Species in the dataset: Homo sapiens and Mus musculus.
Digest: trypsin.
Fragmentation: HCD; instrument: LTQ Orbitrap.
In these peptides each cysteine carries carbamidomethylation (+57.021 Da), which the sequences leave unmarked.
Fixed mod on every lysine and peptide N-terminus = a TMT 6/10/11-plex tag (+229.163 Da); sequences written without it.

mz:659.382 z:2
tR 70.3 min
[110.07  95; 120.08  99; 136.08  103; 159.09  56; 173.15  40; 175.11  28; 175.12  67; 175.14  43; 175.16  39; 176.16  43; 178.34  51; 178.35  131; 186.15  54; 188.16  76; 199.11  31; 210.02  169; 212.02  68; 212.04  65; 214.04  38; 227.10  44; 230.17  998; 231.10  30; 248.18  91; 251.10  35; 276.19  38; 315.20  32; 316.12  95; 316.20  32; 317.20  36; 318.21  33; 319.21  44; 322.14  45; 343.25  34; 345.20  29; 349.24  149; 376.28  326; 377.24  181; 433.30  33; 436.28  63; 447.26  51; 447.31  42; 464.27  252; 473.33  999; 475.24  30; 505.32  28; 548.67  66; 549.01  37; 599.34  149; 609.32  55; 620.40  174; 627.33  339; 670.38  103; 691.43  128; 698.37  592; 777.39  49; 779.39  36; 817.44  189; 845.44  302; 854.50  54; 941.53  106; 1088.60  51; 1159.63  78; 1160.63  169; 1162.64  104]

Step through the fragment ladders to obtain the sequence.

Neutral precursor mass: 1316.749 Da, from m/z 659.382 at charge 2+.

y series from the C-terminal end, starting value H2O + H+ (19.018):
y1 376.28: +357.26 = K(+229.16)
y2 473.33: +97.05 = P
y3 620.40: +147.07 = F
y4 691.43: +71.03 = A
y5 854.50: +163.07 = Y
y6 941.53: +87.03 = S
Taking the last y ion from MH+ leaves 376.23 = F with the terminal +229.16

b series | from N-terminus | start H+ (1.007):
b1 377.24: +376.23 = F with the terminal +229.16
b2 464.27: +87.03 = S
b3 627.33: +163.06 = Y
b4 698.37: +71.04 = A
b5 845.44: +147.07 = F
Final b -> MH+ less water: 454.31 = a gap, perhaps K(+229.16) + P

With a calculated mass of 1316.753 Da, FSYAFPK is the matched peptide.

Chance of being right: 99%
Annotated peaks: 376.28 y1, 473.33 y2, 620.40 y3, 691.43 y4, 854.50 y5, 941.53 y6, 377.24 b1, 464.27 b2, 627.33 b3, 698.37 b4, 845.44 b5, 609.32 b3-H2O, 349.24 a1, 436.28 a2, 599.34 a3, 670.38 a4, 817.44 a5, 251.10 int SY, 322.14 int SYA, 120.08 F immonium, 136.08 Y immonium, 230.17 whole tag